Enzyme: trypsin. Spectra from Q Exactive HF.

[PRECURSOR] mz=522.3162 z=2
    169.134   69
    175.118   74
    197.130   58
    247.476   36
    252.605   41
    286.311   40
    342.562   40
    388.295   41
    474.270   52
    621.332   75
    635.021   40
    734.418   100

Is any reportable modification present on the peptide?
The answer is no.

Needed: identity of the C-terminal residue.
Residue: arginine (R).

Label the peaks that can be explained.
y6 734.42
y5 621.33
y1 175.12
internal PV-CO 169.13
internal PV 197.13
y4 474.27

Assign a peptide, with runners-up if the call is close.
LPVLFAIDR [0.99]

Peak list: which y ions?
y1, y4, y5 and y6.

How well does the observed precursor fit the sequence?
m/z calculated: 522.3160. Resulting error: +0.3 ppm.